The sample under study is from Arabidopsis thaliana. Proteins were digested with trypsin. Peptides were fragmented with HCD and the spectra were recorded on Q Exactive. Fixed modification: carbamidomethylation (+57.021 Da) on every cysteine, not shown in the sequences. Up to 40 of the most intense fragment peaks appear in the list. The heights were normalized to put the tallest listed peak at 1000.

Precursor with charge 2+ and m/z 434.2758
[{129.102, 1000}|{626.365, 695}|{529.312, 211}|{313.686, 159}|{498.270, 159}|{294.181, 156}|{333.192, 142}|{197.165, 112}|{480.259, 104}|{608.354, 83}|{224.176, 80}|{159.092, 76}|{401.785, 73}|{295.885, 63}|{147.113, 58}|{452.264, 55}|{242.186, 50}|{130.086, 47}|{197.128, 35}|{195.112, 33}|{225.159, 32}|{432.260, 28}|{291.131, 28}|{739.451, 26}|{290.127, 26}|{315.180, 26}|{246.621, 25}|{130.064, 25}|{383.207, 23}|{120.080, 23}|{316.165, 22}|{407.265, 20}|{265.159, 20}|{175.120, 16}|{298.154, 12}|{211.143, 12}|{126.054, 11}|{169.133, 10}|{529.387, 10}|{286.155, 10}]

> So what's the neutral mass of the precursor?
In daltons, 866.537, from (m/z − 1.00728) × 2.

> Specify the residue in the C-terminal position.
Lysine (K).

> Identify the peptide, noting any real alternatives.
* KLPPVWK (confidence 0.99)

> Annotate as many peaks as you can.
y1 147.113, y2 333.192, y3 432.260, y4 529.312, y4^2 265.159, y5 626.365, y5^2 313.686, y6 739.451, b2 242.186, y1-18 129.102, y1-17 130.086, y2-18 315.180, y2-17 316.165, b2-18 224.176, b2-17 225.159, internal PV-28 169.133, internal PP 195.112, internal PV 197.128, internal LP 211.143, internal VW 286.155, internal PPV 294.181, internal PVW 383.207, internal LPPV 407.265, internal PPVW 480.259, immonium W 159.092

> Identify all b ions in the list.
b2.